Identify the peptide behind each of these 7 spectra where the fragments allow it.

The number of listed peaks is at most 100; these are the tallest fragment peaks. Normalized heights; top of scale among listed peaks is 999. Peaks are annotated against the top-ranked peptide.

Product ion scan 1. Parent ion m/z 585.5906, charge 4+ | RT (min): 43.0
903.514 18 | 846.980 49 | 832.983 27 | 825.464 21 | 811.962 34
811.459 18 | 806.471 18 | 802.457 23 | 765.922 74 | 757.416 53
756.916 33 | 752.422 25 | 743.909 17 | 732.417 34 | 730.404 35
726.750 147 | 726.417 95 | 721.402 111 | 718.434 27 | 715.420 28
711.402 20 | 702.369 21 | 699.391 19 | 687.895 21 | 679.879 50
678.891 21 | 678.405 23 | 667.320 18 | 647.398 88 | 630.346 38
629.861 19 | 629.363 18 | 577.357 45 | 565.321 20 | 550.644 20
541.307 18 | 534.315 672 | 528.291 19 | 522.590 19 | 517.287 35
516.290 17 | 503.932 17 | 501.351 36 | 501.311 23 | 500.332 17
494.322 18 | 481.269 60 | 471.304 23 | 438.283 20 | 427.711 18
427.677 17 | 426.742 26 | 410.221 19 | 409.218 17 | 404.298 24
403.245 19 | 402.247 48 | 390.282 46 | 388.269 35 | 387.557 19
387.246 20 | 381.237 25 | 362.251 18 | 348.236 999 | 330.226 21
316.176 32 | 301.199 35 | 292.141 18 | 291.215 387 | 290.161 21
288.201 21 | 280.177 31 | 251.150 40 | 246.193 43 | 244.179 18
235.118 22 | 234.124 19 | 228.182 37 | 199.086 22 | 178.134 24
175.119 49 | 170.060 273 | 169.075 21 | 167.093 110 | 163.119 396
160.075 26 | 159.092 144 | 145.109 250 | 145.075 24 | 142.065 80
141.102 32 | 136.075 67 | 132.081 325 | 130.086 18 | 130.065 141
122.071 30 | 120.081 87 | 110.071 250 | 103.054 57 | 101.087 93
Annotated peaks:
- 291.22: y1
- 348.24: y2
- 534.32: y3
- 647.40: y4
- 718.43: y5
- 699.39: y16+++
- 244.18: b1
- 381.24: b2
- 494.32: b3
- 811.46: b12++
- 541.31: b12+++
- 846.98: b13++
- 903.51: b14++
- 330.23: y2-H2O
- 517.29: y3-NH3
- 577.36: b4-H2O
- 802.46: b12-H2O++
- 251.15: internal-HL
- 402.25: internal-EK[+144.1021]
- 110.07: imm(H)
- 159.09: imm(W)
- 145.11: intact tag
- 811.96: b12++ 13C
Plausible peptides:
1. [+144.1021]-VHLTPE[+14.0157]EK[+144.1021]TAVNALWGK[+144.1021] (40%)
2. [+144.1021]-VHLTPEE[+14.0157]K[+144.1021]TAVNALWGK[+144.1021] (40%)
3. anything else (20%)
Too few site-determining ions to place the modification firmly.
Measured neutral mass: 2338.333 Da

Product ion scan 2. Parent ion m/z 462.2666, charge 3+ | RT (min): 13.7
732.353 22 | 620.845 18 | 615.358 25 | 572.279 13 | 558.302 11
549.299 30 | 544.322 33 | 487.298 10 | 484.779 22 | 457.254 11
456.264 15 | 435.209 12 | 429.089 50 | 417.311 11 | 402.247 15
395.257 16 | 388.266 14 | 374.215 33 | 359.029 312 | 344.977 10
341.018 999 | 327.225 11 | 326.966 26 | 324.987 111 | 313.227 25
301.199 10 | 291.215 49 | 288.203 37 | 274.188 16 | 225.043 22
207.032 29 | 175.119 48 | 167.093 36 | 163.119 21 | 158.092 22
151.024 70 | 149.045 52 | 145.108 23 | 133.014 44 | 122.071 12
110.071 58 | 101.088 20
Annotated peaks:
- 175.12: y1
- 288.20: y2
- 732.35: y5
- 435.21: y6++
- 417.31: b1
- 327.23: b3++
- 456.26: b5++
- 549.30: b6++
- 158.09: y1-NH3
- 110.07: imm(H)
- 145.11: intact tag
Plausible peptides:
1. [+144.1021]-K[+144.1021]VHEEE[+57.0215]IR (15%)
2. [+144.1021]-K[+144.1021]VHE[+57.0215]EEIR (10%)
3. [+144.1021]-K[+144.1021]VHEE[+57.0215]EIR (10%)
4. anything else (65%)
Too few site-determining ions to place the modification firmly.
Measured neutral mass: 1383.778 Da

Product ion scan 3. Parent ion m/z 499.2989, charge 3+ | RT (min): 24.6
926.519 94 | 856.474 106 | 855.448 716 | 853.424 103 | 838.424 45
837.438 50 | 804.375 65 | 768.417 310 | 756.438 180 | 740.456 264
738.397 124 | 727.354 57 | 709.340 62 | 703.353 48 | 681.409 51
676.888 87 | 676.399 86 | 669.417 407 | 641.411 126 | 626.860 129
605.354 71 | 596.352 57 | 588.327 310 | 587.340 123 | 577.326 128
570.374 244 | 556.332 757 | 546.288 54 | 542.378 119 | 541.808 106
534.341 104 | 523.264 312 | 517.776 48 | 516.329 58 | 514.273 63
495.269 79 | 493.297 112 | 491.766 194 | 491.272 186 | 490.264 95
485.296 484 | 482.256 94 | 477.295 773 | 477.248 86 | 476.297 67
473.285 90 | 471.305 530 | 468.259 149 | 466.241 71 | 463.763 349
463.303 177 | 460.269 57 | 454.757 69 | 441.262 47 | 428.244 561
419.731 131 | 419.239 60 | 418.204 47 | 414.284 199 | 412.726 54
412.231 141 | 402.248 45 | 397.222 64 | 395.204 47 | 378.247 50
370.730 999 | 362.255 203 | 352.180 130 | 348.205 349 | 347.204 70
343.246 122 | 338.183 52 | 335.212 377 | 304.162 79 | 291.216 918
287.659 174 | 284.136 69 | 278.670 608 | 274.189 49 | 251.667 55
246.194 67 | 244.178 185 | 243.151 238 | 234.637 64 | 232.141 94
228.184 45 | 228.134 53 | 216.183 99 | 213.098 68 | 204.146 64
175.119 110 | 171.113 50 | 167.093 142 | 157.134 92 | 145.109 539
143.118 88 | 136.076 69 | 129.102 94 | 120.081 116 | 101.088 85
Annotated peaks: no ion series assigned
Plausible peptides: no reliable match
Measured neutral mass: 1494.875 Da

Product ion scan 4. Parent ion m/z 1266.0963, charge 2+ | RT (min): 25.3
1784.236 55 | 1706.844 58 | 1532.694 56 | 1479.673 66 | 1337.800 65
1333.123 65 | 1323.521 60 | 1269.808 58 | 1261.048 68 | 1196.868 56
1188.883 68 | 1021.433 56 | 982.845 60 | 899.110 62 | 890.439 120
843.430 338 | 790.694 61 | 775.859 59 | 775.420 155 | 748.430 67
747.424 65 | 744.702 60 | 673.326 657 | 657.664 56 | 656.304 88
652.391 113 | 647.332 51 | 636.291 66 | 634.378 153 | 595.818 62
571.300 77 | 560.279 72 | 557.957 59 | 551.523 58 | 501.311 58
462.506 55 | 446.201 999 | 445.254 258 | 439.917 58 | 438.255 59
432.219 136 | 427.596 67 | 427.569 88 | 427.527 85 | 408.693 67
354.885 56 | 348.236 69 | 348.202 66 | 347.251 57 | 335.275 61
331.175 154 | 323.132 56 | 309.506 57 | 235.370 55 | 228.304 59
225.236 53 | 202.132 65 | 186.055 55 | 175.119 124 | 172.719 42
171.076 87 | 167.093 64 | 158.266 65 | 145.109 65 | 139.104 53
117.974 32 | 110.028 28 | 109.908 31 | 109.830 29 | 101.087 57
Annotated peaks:
- 175.12: y1
- 432.22: y4
- 560.28: y6
- 673.33: y7
- 843.43: y9
- 202.13: b1
- 331.18: b2
- 446.20: b3
- 775.42: b5
- 890.44: b6
- 656.30: y7-NH3
- 1479.67: y16-H2O
- 747.42: a5
- 171.08: internal-P[+15.9949]G
- 445.25: internal-DGK[+144.1021]
- 145.11: intact tag
Plausible peptides:
1. [+144.1021]-GEDGK[+144.1021]DGSP[+15.9949]GEP[+15.9949]GANGLP[+15.9949]GAAGER (35%)
2. anything else (65%)
Measured neutral mass: 2530.178 Da

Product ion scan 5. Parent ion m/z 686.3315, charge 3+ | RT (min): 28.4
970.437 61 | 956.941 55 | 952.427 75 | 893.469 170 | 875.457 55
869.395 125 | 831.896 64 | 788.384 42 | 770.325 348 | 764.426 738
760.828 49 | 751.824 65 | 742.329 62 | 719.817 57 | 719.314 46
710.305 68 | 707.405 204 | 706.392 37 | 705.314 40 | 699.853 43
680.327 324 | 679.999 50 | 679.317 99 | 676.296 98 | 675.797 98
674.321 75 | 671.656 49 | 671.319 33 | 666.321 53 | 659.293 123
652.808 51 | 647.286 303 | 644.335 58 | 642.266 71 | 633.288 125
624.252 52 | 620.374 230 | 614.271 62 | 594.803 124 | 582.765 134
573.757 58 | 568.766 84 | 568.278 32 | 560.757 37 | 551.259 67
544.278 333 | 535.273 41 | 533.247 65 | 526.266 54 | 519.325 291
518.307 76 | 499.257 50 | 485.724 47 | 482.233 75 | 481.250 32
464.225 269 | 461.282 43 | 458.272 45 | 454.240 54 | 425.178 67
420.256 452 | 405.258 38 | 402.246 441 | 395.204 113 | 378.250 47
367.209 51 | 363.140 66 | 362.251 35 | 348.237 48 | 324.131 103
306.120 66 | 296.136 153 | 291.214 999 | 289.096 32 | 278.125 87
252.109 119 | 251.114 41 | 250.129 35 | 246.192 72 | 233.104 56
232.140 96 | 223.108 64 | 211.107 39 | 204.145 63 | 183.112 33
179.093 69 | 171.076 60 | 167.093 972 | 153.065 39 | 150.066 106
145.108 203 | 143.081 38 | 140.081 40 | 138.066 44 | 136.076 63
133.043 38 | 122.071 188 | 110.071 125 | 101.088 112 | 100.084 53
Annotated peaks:
- 291.21: y1
- 420.26: y2
- 519.33: y3
- 620.37: y4
- 707.41: y5
- 764.43: y6
- 893.47: y7
- 544.28: y8++
- 594.80: y9++
- 644.34: y10++
- 788.38: y12++
- 831.90: y13++
- 232.14: b1
- 395.20: b2
- 482.23: b3
- 642.27: b4
- 770.33: b5
- 869.40: b6
- 970.44: b7
- 582.77: b8++
- 647.29: b9++
- 675.80: b10++
- 719.31: b11++
- 402.25: y2-H2O
- 875.46: y7-H2O
- 535.27: y8-H2O++
- 699.85: y11-NH3++
- 464.23: b3-H2O
- 624.25: b4-H2O
- 952.43: b7-H2O
- 573.76: b8-H2O++
- 710.31: b11-H2O++
- 760.83: b12-H2O++
- 204.15: a1
- 367.21: a2
- 454.24: a3
- 614.27: a4
- 742.33: a5
- 680.33: precursor-H2O+++
- 278.13: internal-TH[+57.0215]-H2O
- 289.10: internal-C[+57.0215]Q
- 296.14: internal-TH[+57.0215]
- 306.12: internal-H[+57.0215]E-H2O
- 324.13: internal-H[+57.0215]E
- 425.18: internal-TH[+57.0215]E
- 110.07: imm(H)
- 133.04: imm(C(cam))
- 136.08: imm(Y)
- 145.11: intact tag
- 676.30: b10++ 13C
- 719.82: b11++ 13C
Plausible peptides:
1. [+144.1021]-SYSC[+57.0215]QVTH[+57.0215]EGSTVEK[+144.1021] (90%)
Precursor mass error: -2.3 ppm; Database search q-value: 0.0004; Measured neutral mass: 2055.973 Da; Order not fixed by the main ion series: none

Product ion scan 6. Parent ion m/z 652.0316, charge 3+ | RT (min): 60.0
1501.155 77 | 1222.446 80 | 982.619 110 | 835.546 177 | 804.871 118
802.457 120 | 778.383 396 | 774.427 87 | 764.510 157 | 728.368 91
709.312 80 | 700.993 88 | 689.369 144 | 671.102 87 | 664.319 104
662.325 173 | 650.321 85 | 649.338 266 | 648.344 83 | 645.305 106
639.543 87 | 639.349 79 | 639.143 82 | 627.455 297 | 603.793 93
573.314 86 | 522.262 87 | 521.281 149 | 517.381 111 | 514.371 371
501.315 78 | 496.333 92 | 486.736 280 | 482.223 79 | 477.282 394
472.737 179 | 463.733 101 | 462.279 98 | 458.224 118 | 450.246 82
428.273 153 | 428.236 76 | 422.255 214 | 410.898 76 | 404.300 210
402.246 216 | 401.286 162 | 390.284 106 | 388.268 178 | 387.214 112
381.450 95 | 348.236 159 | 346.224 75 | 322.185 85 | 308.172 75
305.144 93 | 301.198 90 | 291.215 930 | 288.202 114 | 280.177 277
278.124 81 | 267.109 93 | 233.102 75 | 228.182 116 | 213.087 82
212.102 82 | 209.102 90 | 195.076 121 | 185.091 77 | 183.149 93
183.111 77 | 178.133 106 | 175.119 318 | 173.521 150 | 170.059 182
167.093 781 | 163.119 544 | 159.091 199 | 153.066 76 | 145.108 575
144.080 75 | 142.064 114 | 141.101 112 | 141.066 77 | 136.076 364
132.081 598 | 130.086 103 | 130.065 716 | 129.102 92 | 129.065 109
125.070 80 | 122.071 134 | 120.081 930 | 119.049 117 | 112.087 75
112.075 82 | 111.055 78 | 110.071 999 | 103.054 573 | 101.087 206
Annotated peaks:
- 175.12: y1
- 288.20: y2
- 401.29: y3
- 514.37: y4
- 627.46: y5
- 764.51: y6
- 835.55: y7
- 982.62: y8
- 774.43: y13++
- 308.17: b1
- 521.28: b4
- 649.34: b5
- 778.38: b6
- 486.74: b7++
- 664.32: b10++
- 280.18: a1
- 322.19: internal-AHL
- 110.07: imm(H)
- 112.09: imm(R-NH3)
- 120.08: imm(F)
- 136.08: imm(Y)
- 145.11: intact tag
Plausible peptides:
1. [+144.1021]-YVGGQEH[+57.0215]FAHLLILR (75%)
2. anything else (25%)
Measured neutral mass: 1953.073 Da

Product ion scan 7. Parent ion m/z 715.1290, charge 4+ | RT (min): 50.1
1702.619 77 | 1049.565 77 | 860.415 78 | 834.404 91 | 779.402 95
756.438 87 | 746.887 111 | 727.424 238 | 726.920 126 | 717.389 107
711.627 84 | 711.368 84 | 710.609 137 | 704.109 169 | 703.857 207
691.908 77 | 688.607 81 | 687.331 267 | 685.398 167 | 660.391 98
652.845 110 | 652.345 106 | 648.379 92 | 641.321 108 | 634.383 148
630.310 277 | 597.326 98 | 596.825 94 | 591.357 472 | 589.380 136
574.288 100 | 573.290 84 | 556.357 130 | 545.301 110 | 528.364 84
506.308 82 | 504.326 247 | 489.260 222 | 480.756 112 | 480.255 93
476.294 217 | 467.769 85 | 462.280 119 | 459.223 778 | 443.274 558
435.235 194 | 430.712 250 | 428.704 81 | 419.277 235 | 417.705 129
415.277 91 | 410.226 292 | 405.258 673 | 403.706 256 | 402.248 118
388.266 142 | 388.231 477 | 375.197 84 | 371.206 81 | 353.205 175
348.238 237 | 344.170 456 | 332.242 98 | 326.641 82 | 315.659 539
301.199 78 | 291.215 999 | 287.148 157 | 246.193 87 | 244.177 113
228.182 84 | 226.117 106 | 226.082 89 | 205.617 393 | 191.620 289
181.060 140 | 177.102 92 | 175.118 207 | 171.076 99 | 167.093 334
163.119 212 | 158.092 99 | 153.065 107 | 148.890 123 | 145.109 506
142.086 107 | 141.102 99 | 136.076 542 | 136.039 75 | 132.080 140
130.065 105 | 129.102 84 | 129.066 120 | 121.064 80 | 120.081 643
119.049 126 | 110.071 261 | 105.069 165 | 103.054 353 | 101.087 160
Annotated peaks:
- 291.22: y1
- 405.26: y2
- 504.33: y3
- 591.36: y4
- 634.38: y8++
- 726.92: y10++
- 410.23: b2
- 205.62: b2++
- 573.29: b3
- 287.15: b3++
- 630.31: b4
- 315.66: b4++
- 687.33: b5
- 344.17: b5++
- 834.40: b6
- 417.71: b6++
- 388.23: y2-NH3
- 459.22: b7-H2O++
- 110.07: imm(H)
- 120.08: imm(F)
- 136.08: imm(Y)
- 145.11: intact tag
Plausible peptides:
1. [+144.1021]-AH[+57.0215]YGGFTVQNEANK[+144.1021]YQISVNK[+144.1021] (75%)
2. anything else (25%)
Measured neutral mass: 2856.487 Da

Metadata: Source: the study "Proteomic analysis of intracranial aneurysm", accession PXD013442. Sampled organism(s): Homo sapiens. Recorded for this sample: material: brain vessel tissue; groups in itraq mix: control and three intracranial aneurysm subgroups (pooled). Proteins were proteolysed with trypsin. The fragmentation method was HCD, and the measurements were made on LTQ Orbitrap.